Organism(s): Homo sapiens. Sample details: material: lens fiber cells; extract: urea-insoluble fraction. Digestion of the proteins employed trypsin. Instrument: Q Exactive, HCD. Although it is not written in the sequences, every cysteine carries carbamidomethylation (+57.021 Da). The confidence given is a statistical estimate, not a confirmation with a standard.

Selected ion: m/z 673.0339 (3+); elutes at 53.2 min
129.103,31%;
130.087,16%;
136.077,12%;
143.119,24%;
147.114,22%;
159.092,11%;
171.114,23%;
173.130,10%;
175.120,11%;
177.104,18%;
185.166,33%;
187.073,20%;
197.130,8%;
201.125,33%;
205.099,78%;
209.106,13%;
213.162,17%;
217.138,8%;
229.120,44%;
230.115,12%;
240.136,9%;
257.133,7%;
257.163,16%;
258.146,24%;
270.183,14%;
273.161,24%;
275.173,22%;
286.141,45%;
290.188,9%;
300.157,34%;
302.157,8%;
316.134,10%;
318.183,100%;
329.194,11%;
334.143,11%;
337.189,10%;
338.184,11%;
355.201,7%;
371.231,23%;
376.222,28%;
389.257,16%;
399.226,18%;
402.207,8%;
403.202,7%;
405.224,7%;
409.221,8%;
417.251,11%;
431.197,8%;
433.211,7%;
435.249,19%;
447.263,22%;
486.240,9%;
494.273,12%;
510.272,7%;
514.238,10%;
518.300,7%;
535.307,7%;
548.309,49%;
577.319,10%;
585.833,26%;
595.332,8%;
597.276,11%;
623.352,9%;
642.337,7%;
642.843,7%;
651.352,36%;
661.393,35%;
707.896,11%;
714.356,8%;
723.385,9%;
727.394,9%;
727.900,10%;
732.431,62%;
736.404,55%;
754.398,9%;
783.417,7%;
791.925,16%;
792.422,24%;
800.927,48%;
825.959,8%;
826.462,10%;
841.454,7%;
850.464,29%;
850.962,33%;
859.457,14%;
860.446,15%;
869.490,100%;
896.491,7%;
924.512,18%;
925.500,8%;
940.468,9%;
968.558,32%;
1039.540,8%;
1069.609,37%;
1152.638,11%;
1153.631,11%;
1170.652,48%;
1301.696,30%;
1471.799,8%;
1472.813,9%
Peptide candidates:
* FGIVEGLMTTVHAITATQK, 0.99
Modified residues: none
Elemental formula: C90H149N23O27S
Precursor error: +4.2 ppm
Intensity explained: 81%
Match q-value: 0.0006
Taxon: Homo sapiens
Order not fixed by the main ion series: F1-G2
Peak identities: 129.103 y1-H2O; 130.087 y1-NH3; 143.119 GI-CO internal; 147.114 y1; 171.114 GI internal; 173.130 TV-CO internal; 177.104 a2; 185.166 IV-CO internal; 187.073 EG internal; 201.125 TV internal; 205.099 b2; 209.106 HA internal; 213.162 IV internal; 229.120 VE internal; 230.115 TQ internal; 257.163 y2-H2O; 258.146 y2-NH3; 270.183 GIV internal; 275.173 y2; 286.141 VEG internal; 290.188 a3; 300.157 EGL internal; 302.157 GLM internal; 316.134 MTT-H2O internal; 318.183 b3; 334.143 MTT internal; 338.184 TVH internal; 376.222 y3; 389.257 a4; 399.226 GIVE internal; 403.202 GLMT internal; 409.221 TVHA internal; 417.251 b4; 431.197 EGLM internal; 435.249 y8^2+; 447.263 y4; 535.307 y10^2+; 548.309 y5; 577.319 y11-NH3^2+; 585.833 y11^2+; 642.843 y12-NH3^2+; 651.352 y12^2+; 661.393 y6; 707.896 y13^2+; 727.394 y14-H2O^2+; 727.900 y14-NH3^2+; 732.431 y7; 736.404 y14^2+; 791.925 y15-H2O^2+; 792.422 y15-NH3^2+; 800.927 y15^2+; 841.454 y16-H2O^2+; 850.464 y16^2+; 850.962 y16^2+ M+1; 869.490 y8; 968.558 y9; 1069.609 y10; 1152.638 y11-H2O; 1153.631 y11-NH3; 1170.652 y11; 1301.696 y12; 1471.799 y14; 1472.813 y14 M+1